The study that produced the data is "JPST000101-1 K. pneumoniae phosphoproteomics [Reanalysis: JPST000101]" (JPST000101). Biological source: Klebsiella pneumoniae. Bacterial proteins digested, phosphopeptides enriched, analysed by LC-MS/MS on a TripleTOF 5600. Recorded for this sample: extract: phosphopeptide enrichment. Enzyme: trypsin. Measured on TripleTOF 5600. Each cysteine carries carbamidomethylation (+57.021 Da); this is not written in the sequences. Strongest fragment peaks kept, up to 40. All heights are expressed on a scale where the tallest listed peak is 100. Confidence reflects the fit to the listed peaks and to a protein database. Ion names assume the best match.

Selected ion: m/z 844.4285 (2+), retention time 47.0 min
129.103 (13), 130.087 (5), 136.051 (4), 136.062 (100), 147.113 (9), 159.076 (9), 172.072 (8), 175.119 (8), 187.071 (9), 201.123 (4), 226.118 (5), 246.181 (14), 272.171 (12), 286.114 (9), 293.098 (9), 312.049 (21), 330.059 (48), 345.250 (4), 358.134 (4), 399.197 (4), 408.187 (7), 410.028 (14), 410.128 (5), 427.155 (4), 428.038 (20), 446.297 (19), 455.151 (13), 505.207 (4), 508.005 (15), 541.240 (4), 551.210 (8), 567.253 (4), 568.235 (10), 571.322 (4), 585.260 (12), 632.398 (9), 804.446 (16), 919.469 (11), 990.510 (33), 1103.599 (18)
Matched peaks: {"y(1)": 147.113, "y(2)": 246.181, "y(3)": 345.250, "y(4)": 446.297, "y(6)": 632.398, "y(8)": 804.446, "y(9)": 919.469, "y(10)": 990.510, "y(11)": 1103.599, "b(2)": 187.071, "b(4)": 358.134, "b(6)": 585.260, "y(1)-H2O": 129.103, "y(1)-NH3": 130.087, "b(5)-NH3": 455.151, "b(6)-H2O": 567.253, "b(6)-NH3": 568.235, "a(2)": 159.076, "int. NGN": 286.114, "int. NGNL": 399.197}
Interpretation: DANGNLLADGDSVTVVK
Est. probability: 0.99
Modifications: none
Chemical formula: C70H118N20O28
Error: +0.0 ppm
Share of listed intensity explained: 43%
Backbone bonds with an ion: 11 of 16
Measured neutral mass: 1686.842 Da